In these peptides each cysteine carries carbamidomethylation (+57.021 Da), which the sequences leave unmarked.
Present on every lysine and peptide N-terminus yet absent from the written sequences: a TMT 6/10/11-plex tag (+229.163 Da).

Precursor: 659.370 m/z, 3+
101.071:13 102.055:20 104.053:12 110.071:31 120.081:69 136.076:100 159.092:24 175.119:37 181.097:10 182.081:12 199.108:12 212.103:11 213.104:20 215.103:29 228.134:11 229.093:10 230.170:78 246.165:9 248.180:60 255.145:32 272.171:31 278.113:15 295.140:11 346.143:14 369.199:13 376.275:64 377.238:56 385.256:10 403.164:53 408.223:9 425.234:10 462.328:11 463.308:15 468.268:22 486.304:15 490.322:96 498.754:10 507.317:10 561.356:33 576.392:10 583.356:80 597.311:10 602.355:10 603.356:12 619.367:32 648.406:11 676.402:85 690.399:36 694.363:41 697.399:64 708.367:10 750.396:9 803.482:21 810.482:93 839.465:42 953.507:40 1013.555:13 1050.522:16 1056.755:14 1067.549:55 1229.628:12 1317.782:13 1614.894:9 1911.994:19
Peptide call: FIWYNNVINPTLPR
Confidence in the match: very high, 99%
Molecular formula: C92[13C]4H143N22[15N]O22 | Calculated monoisotopic mass: 1975.0883 Da | Matched intensity: 60% | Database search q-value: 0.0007 | Protein match: Pancreatic triacylglycerol lipase (PNLIP, P16233) | Position in protein: 417-430 | Species: Homo sapiens | Order not fixed by the main ion series: none
Peak labels:
175.119: y1+
272.171: y2+
385.256: y3+
486.304: y4+
583.356: y5+
697.399: y6+
810.482: y7+
377.238: b1+
490.322: b2+
676.402: b3+
839.465: b4+
953.507: b5+
1067.549: b6+
255.145: y2-NH3+
1050.522: b6-NH3+
462.328: a2+
648.406: a3+
181.097: PT-H2O internal
199.108: PT internal
212.103: NP internal
228.134: IN internal
229.093: NN internal
278.113: YN internal
120.081: Imm-F
136.076: Imm-Y
159.092: Imm-W
230.170: cleaved tag

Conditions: Organism: Homo sapiens. The sample: material: esophageal biopsy; multiplexed: Barrett's esophagus, paired adjacent normal and non-Barrett's control biopsies. Proteins were subjected to digestion with trypsin. Spectra from Q Exactive HF-X. Where isotope peaks gave a fragment's charge, it was converted to its singly charged m/z.